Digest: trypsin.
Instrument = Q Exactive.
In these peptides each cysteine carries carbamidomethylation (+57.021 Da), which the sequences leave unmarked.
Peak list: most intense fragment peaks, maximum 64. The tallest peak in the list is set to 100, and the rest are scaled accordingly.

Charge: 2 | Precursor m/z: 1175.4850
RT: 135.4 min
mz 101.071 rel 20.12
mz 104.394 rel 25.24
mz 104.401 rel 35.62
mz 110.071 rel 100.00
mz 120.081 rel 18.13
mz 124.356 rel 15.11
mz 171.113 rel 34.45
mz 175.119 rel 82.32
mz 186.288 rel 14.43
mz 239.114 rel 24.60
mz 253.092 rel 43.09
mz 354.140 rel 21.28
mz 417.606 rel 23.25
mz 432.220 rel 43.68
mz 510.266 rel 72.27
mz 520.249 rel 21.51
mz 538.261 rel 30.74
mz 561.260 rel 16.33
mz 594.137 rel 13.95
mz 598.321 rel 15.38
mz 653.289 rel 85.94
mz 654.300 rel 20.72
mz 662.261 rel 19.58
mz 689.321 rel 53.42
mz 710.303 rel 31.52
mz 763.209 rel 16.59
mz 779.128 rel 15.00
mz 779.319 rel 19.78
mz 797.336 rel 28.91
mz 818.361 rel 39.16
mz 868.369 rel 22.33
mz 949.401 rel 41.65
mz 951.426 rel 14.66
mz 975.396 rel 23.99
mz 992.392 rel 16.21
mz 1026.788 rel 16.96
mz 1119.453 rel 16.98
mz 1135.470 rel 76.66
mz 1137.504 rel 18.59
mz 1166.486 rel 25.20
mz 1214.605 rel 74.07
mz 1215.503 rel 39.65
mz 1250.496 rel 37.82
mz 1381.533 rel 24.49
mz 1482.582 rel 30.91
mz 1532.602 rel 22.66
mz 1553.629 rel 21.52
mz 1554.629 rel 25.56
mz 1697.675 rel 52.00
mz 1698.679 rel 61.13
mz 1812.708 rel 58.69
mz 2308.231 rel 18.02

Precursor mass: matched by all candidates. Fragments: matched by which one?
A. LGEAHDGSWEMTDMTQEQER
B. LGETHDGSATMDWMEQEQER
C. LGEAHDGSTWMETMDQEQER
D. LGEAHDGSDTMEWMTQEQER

Result: B, LGETHDGSATMDWMEQEQER. In terms of matched b and y ions, the counts are 6 for A, 22 for B, 7 for C and 5 for D.

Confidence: almost certain
Fragment ions: 110.071 [immonium H]; 653.289 [b6]; 175.119 [y1]; 1135.470 [y8]; 510.266 [a5]; 1698.679 [y14 iso1]; 1812.708 [y15]; 689.321 [y5]; 1697.675 [y14]; 432.220 [y3]; 253.092 [internal HD]; 949.401 [y7]; 1215.503 [b12]; 818.361 [y6]; 1250.496 [y9]; 171.113 [b2]; 710.303 [b7]; 1482.582 [y11]; 538.261 [b5]; 797.336 [b8]; 1554.629 [y12 iso1]; 1166.486 [prec-H2O++]; 239.114 [internal TH]; 1381.533 [y10]; 975.396 [y16++]; 1532.602 [b14]; 868.369 [b9]; 1553.629 [y12]; 520.249 [b5-H2O]; 354.140 [internal THD]; 101.071 [immonium Q]; 779.319 [b8-H2O]; 561.260 [y4]; 951.426 [b10-H2O]